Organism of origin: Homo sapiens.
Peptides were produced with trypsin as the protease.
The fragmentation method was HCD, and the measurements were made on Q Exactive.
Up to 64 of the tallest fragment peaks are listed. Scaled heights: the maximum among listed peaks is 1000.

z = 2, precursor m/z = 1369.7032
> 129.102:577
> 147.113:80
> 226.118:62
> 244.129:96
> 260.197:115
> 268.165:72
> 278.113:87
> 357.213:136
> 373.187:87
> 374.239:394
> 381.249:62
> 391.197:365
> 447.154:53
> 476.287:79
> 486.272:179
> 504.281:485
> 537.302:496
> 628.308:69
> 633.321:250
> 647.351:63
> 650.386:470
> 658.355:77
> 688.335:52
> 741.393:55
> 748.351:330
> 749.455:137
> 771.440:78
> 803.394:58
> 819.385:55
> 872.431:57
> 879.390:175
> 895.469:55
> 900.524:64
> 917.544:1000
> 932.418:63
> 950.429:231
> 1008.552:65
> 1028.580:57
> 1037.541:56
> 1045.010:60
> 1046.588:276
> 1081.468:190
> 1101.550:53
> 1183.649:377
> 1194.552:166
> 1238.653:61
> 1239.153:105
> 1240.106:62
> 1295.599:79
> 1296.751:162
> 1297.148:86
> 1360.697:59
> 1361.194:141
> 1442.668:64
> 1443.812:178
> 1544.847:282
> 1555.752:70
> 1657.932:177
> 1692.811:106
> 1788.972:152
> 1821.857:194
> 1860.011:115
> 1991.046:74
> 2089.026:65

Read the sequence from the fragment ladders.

The 2+ precursor at m/z 1369.7032 corresponds to a neutral mass of 2737.392 Da.

Stepping through the y ions from the C-terminus, beginning from water plus a proton (19.018):
y1 147.113: +128.095 = K
y2 260.197: +113.084 = L/I
y3 374.239: +114.042 = N
y4 537.302: +163.063 = Y
y5 650.386: +113.084 = L/I
y6 749.455: +99.069 = V
y8 917.544: +168.089 = a gap consistent with A + P
y9 1046.588: +129.044 = E
y10 1183.649: +137.061 = H
y ion 1544.847: +361.198 = an unassigned stretch
y ion 1657.932: +113.085 = L/I
y ion 1788.972: +131.040 = M
y ion 1860.011: +71.039 = A
y ion 1991.046: +131.035 = M
Between the last y ion and the whole peptide (MH+): 747.35 = an unassigned stretch

We read the b series from the N-terminus, starting from a proton (1.007):
b ion 391.197: +390.190 = an unassigned stretch
b ion 504.281: +113.084 = L/I
b ion 633.321: +129.040 = E
b ion 748.351: +115.030 = D
b ion 879.390: +131.039 = M
b ion 950.429: +71.039 = A
b ion 1081.468: +131.039 = M
b ion 1194.552: +113.084 = L/I
b ion 1295.599: +101.047 = T
b ion 1442.668: +147.069 = F
b ion 1555.752: +113.084 = L/I
b ion 1692.811: +137.059 = H
b ion 1821.857: +129.046 = E
b ion 2089.026: +267.169 = an unassigned stretch

The steps fix [390.190 Da]LEDMAMLTFLHE[168.089 Da]VLYNLK, where a mass stands for residues that they leave open. I and L are not distinguished.

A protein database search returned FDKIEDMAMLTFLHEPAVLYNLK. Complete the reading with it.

390.190: FDK, 390.190 by calculation
168.089: PA, 168.090 by calculation
Its calculated mass is 2737.386 Da, and the precursor gives 2737.392.

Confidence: 0.99
Ion assignments: 129.102 y1-H2O | 147.113 y1 | 244.129 internal-DK | 260.197 y2 | 268.165 internal-PAV | 278.113 internal-YN | 357.213 y3-NH3 | 373.187 b3-H2O | 374.239 y3 | 381.249 internal-PAVL | 391.197 b3 | 447.154 internal-EDMA | 476.287 a4 | 486.272 b4-H2O | 504.281 b4 | 537.302 y4 | 633.321 b5 | 650.386 y5 | 658.355 internal-PAVLYN | 748.351 b6 | 749.455 y6 | 879.390 b7 | 900.524 y8-NH3 | 917.544 y8 | 932.418 b8-H2O | 950.429 b8 | 1028.580 y9-H2O | 1045.010 b18(2+) | 1046.588 y9 | 1081.468 b9 | 1101.550 b19(2+) | 1183.649 y10 | 1194.552 b10 | 1238.653 y21(2+) | 1239.153 y21(2+) isotope | 1240.106 b21(2+) | 1295.599 b11 | 1360.697 p-H2O(2+) | 1361.194 p-NH3(2+) | 1442.668 b12 | 1544.847 y13 | 1555.752 b13 | 1657.932 y14 | 1692.811 b14 | 1788.972 y15 | 1821.857 b15 | 1860.011 y16 | 1991.046 y17 | 2089.026 b18